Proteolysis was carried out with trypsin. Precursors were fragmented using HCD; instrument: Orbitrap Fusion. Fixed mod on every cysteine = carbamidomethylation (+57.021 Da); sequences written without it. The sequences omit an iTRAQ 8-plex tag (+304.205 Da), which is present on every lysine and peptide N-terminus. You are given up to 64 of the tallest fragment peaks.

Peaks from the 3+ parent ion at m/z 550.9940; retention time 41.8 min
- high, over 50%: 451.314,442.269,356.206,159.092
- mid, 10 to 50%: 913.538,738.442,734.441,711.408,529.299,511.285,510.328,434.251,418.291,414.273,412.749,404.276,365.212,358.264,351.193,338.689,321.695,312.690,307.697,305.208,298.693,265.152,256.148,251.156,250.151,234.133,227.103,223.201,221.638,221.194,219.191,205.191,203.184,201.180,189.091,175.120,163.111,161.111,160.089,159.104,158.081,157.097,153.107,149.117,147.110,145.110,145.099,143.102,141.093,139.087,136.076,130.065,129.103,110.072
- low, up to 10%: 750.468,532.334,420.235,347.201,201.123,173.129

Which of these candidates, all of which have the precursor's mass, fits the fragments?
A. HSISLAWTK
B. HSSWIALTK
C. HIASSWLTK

The answer is A.

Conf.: 0.95
Ions assigned:
m/z 451.31: y1
m/z 356.21: b4-18(2+)
m/z 159.09: W immonium
m/z 442.27: b1
m/z 110.07: H immonium
m/z 265.15: b2(2+)
m/z 221.64: b1(2+)
m/z 365.21: b4(2+)
m/z 256.15: b2-18(2+)
m/z 414.27: a1
m/z 738.44: y3
m/z 412.75: b5-18(2+)
m/z 529.30: b2
m/z 711.41: b4-18
m/z 511.29: b2-18
m/z 321.70: b3(2+)
m/z 312.69: b3-18(2+)
m/z 913.54: b6